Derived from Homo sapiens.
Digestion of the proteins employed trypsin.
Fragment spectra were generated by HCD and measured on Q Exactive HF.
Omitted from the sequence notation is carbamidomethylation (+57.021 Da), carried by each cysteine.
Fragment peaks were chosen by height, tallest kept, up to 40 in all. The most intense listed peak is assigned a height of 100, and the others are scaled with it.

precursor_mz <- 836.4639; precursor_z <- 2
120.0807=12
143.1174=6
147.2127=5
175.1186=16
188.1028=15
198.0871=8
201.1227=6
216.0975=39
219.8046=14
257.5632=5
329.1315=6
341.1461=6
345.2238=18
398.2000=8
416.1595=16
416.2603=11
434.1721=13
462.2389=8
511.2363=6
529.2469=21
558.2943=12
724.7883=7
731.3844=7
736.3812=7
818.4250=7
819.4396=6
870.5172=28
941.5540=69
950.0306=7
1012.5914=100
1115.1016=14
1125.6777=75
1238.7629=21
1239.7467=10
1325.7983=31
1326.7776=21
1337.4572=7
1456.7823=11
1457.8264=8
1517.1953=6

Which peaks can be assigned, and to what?
175.1186: y1 +R; 345.2238: y3 +GL; 416.2603: y4 +A; 870.5172: y8; 941.5540: y9 +A; 1012.5914: y10 +A; 1125.6777: y11 +L; 1238.7629: y12 +L; 1325.7983: y13 +S; 216.0975: b2 +NT; 434.1721: b4 +MS; 731.3844: b7 +LLA; 198.0871: b2-H2O; 329.1315: b3-H2O; 416.1595: b4-H2O; 529.2469: b5-H2O; 188.1028: a2; 201.1227: int(SL)

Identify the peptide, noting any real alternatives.
NTMSLLAANNLLAGLR
Chance of being right: 99%